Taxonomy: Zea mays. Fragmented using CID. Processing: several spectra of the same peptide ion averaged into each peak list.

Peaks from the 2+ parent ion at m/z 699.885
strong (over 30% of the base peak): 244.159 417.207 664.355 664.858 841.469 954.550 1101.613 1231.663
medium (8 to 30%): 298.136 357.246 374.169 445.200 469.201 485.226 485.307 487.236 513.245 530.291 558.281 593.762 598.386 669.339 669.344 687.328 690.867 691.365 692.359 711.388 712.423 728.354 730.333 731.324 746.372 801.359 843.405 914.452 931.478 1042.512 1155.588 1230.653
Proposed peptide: APEFLENIQIPK
Posterior probability: 99%
Alternative assignments: nothing close
Modified residues: none | Formula: C65H103N15O19 | Cleavages seen: 10 of 11 | Protein: NAD(P)H-quinone oxidoreductase subunit H, chloroplastic (ndhH, P25709) | Taxon: Zea mays
Matched peaks:
y11++ isotope: 664.858
y11++: 664.355
y7: 841.469
y8: 954.550
y9: 1101.613
a4: 417.207
y2: 244.159
int(PEFLEN): 730.333
b9: 1042.512
b7: 801.359
int(PEF): 374.169
b10: 1155.588
b8: 914.452
y10: 1230.653
y6: 712.423
b4: 445.200
b6: 687.328
b3: 298.136
b5: 558.281
parent-NH3++: 691.365
y4: 485.307
a5: 530.291
int(ENIQ): 485.226
parent-H2O++: 690.867
y5: 598.386
y3: 357.246